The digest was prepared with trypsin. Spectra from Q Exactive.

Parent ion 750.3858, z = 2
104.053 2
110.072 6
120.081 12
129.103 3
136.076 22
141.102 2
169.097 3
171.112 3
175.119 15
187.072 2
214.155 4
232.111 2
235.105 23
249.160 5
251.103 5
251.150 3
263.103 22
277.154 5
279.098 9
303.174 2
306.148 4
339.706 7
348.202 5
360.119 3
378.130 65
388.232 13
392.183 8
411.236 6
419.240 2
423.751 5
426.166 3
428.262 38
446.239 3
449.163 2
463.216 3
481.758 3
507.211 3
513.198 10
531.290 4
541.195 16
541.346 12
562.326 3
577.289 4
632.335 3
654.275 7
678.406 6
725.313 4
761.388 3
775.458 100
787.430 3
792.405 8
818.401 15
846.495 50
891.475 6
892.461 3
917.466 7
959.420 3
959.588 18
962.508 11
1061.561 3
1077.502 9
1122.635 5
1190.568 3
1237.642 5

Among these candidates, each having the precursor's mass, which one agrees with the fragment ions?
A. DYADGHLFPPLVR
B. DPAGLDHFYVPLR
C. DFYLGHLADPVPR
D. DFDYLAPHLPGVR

Answer: D
b and y ions with a match: 2 for A, 1 for B, 4 for C and 17 for D.

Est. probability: 99%
Fragment matches:
775.46  y7
378.13  b3
846.50  y8
428.26  y4
235.11  a2
136.08  imm(Y)
263.10  b2
959.59  y9
541.20  b4
175.12  y1
388.23  y7^2
541.35  y5
120.08  imm(F)
513.20  a4
279.10  internal DY
392.18  internal DYL
339.71  y6^2
654.28  b5
411.24  y4-17
110.07  imm(H)
678.41  y6
277.15  internal YL
348.20  internal PHL
251.10  internal DY-28
423.75  y8^2
249.16  internal YL-28
1122.64  y10
725.31  b6
426.17  internal FDY
169.10  internal AP
360.12  b3-18
463.22  internal DYLA
251.15  internal HL
959.42  b8
419.24  internal LAPH
141.10  internal AP-28
Looks chimeric with: AAAAHEAGLVAVIC[+57.0215]VGETEVQR (3+, m/z 751.06): y4 531.29, y5 632.34, b9 792.41, y7 818.40, y8 917.47, b11 962.51, y9 1077.50